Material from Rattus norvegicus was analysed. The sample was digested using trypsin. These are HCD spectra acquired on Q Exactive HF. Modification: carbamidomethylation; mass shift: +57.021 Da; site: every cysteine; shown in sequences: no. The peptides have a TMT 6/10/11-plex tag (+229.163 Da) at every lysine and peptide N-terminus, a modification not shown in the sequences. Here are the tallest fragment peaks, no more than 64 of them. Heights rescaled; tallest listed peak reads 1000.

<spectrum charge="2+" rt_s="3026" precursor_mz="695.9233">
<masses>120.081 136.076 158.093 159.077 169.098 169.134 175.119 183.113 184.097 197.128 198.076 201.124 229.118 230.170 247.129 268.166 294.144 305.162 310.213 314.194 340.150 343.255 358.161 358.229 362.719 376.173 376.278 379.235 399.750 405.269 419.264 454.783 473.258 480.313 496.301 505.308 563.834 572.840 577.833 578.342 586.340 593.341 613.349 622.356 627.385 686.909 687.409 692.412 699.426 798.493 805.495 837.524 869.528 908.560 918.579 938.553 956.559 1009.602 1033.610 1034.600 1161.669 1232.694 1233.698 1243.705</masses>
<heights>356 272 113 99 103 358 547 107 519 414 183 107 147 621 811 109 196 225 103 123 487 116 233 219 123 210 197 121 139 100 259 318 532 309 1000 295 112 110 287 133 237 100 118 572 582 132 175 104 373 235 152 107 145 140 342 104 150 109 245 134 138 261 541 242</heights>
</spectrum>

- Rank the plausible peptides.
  {"QDLLVASLFR": 0.90}

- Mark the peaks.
  m/z 120.081: imm. F
m/z 158.093: y1-NH3
m/z 175.119: y1
m/z 230.170: cleaved tag
m/z 305.162: y2-NH3
m/z 358.229: b1
m/z 473.258: b2
m/z 586.340: b3
m/z 593.341: y5
m/z 686.909: p-H2O++
m/z 687.409: p-NH3++
m/z 692.412: y6
m/z 699.426: b4
m/z 798.493: b5
m/z 805.495: y7
m/z 869.528: b6
m/z 918.579: y8
m/z 938.553: b7-H2O
m/z 956.559: b7
m/z 1033.610: y9

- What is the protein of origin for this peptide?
  Regulatory associated protein of MTOR, complex 1 (Rptor, D3ZDU2), residues 357 to 366.

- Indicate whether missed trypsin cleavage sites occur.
  Zero.